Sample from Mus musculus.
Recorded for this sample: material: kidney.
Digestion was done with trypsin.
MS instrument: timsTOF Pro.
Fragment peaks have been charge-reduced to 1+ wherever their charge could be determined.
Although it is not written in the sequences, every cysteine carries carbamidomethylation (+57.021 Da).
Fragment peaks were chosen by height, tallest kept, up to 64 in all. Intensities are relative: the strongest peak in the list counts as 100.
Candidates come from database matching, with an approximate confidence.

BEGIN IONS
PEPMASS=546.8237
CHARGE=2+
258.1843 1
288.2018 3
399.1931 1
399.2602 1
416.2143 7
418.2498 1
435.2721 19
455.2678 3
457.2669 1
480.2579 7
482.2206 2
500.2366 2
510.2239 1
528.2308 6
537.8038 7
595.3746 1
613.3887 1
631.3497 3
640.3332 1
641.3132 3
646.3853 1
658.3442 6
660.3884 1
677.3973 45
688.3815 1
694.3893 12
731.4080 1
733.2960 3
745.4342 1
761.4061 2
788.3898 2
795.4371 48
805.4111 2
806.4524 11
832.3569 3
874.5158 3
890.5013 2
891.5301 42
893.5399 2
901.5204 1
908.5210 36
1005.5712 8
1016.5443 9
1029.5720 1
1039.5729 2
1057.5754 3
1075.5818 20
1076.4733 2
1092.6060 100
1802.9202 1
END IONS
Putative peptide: AIITK(+86.04)SFAR 90%
PTMs: hydroxyisobutyrylation on K5 | Mass error: -1.0 ppm | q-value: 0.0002 | Taxon: Mus musculus | Observed mass: 1091.633 Da
Peak assignments:
- 480.2579: y4
- 694.3893: y5
- 795.4371: y6
- 908.5210: y7
- 399.2602: b4
- 613.3887: b5